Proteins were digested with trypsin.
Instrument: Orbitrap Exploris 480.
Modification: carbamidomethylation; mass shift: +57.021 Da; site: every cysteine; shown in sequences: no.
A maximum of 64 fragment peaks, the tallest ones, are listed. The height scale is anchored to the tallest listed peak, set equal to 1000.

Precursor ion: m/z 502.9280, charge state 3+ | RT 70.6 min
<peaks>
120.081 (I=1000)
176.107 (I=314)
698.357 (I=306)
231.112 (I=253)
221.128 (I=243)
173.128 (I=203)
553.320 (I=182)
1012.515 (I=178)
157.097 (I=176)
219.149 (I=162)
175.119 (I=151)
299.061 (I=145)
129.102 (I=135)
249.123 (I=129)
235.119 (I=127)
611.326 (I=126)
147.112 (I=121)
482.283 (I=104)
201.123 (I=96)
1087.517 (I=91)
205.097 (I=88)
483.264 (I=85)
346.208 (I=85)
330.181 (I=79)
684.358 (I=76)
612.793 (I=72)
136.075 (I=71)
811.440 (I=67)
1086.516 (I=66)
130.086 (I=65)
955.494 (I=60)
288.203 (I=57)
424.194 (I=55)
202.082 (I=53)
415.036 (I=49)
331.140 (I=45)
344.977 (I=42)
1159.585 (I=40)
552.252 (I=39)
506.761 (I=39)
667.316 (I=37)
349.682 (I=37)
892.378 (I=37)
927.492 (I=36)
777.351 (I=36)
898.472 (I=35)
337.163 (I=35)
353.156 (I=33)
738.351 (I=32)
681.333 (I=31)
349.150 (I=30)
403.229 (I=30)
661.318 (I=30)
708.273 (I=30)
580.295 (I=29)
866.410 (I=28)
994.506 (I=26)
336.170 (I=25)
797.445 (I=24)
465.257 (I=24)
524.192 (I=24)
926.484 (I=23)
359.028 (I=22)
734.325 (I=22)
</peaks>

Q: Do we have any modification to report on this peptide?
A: No, none.

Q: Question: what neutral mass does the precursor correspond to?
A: 1505.762 Da; that is (m/z − 1.00728) times 3.

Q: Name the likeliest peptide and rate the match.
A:
#1 FTVFGGSLSGAHAQK (firm, 99%)

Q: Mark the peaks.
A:
- 120.081: Imm-F
- 698.357: y7
- 231.112: b2-H2O
- 221.128: a2
- 173.128: int(TV-CO)
- 1012.515: y11
- 129.102: y1-H2O
- 249.123: b2
- 611.326: y6
- 147.112: y1
- 201.123: int(TV)
- 205.097: int(FG)
- 483.264: y4
- 346.208: y3
- 330.181: b3-H2O
- 811.440: y8
- 130.086: y1-NH3
- 955.494: y10
- 202.082: int(GGS)
- 1159.585: y12
- 506.761: y11(2+)
- 349.682: y7(2+)
- 898.472: y9
- 337.163: int(HAQ)
- 353.156: int(SGAH)
- 681.333: y7-NH3
- 349.150: int(FGGS)
- 580.295: y12(2+)
- 994.506: y11-H2O
- 465.257: y4-H2O

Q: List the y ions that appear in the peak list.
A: y1, y3, y4, y6, y7, y8, y9, y10, y11 and y12.

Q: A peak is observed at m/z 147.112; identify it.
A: The annotation at m/z 147.112 is y1, which stands for the last residue (K), charge 1+.